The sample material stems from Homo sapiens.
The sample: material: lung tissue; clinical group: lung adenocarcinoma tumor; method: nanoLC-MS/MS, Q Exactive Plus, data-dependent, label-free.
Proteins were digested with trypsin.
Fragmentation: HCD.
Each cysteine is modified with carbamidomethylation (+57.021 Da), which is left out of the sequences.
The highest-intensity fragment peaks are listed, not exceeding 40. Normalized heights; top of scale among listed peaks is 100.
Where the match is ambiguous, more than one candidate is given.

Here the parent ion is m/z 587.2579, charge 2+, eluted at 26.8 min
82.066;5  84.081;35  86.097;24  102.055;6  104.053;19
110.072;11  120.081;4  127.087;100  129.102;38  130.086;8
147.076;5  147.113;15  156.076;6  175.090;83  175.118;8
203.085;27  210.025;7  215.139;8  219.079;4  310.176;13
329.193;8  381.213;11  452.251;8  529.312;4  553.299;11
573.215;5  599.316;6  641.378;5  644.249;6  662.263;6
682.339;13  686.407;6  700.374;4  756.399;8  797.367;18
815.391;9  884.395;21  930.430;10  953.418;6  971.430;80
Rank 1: AMSSN(deam)ETAAYK
Conf.: 99%
Formula: C48H76N12O20S | Intensity explained: 62% | Cleavages seen: 9 of 10 | Precursor neutral mass: 1172.501 Da
Explained peaks: K-NH3 immonium = 84.081; E immonium = 102.055; M immonium = 104.053; y1-H2O = 129.102; y1-NH3 = 130.086; y1 = 147.113; a2 = 175.090; b2 = 203.085; internal MS = 219.079; y2 = 310.176; y3 = 381.213; y4 = 452.251; y5 = 553.299; y6 = 682.339; y7 = 797.367; y8 = 884.395; y9-H2O = 953.418; y9 = 971.430